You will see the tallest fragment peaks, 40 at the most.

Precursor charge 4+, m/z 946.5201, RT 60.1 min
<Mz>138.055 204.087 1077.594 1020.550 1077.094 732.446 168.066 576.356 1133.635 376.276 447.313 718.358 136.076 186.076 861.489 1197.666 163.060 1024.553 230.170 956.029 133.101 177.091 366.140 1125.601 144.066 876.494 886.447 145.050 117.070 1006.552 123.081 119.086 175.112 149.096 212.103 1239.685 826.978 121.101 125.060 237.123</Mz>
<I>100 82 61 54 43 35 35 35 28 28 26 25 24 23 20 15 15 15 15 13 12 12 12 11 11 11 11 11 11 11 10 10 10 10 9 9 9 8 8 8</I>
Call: VDNGK[TMT6plex]ELIAVREVSGNELIQTYTYEGVEAK[TMT6plex]
Chance of being right: 90%
Next best: -
Formula: C161[13C]8H274N40[15N]2O55; Calculated monoisotopic mass: 3782.0144 Da; Matched intensity: 49%; Backbone bonds with an ion: 13 of 29; Residues whose order the peaks leave open: V1-V13, S14-N16, T21-Y22, G26-V27
Peaks accounted for: 376.276 is y1 | 447.313 is y2 | 576.356 is y3 | 732.446 is y5 | 861.489 is y6 | 1024.553 is y7 | 1125.601 is y8 | 826.978 is b13++ | 956.029 is b16++ | 1020.550 is b17++ | 1077.094 is b18++ | 1133.635 is b19++ | 1197.666 is b20++ | 1239.685 is b21-NH3++ | 136.076 is Imm-Y | 230.170 is cleaved tag | 1077.594 is b18++ isotope

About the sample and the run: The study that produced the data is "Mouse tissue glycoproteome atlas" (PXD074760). Source species: Mus musculus. Sample details: strain: C57BL/6N; material: small intestine; extract: glycopeptide enriched (ZIC-HILIC); sex: 5 male and 5 female mice plus pooled reference in one TMT set. Proteins were cut into peptides with trypsin. Data were collected with HCD fragmentation on Orbitrap Exploris 240.